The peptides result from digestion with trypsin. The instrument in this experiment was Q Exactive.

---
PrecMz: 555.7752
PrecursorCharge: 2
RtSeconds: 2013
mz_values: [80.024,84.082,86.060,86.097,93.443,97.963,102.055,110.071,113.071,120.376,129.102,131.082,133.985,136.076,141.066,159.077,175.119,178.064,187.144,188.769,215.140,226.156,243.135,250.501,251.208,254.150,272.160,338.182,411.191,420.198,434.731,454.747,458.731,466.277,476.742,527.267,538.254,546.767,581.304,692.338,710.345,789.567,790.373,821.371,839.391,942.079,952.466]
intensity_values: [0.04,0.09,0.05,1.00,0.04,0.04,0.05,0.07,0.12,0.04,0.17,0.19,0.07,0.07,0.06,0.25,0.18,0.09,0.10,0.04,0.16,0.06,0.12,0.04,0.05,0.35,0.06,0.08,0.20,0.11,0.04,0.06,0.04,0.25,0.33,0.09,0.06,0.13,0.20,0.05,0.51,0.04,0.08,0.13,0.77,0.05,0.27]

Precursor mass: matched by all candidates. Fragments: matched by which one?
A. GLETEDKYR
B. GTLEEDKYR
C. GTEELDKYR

B = GTLEEDKYR. Ion matches (b and y): 6 for A, 12 for B and 8 for C.

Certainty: 99%
Explained peaks: {"immonium K-NH3": 84.082, "immonium L/I": 86.097, "immonium E": 102.055, "a2": 131.082, "immonium Y": 136.076, "b2-H2O": 141.066, "b2": 159.077, "y1": 175.119, "int. TL-CO": 187.144, "int. TL": 215.140, "int. LE": 243.135, "b3-H2O": 254.150, "b3": 272.160, "y2": 338.182, "y6-H2O²⁺": 411.191, "y6²⁺": 420.198, "y3": 466.277, "y7²⁺": 476.742, "y8²⁺": 527.267, "precursor-H2O²⁺": 546.767, "y4": 581.304, "y5-H2O": 692.338, "y5": 710.345, "y6-H2O": 821.371, "y6": 839.391, "y7": 952.466}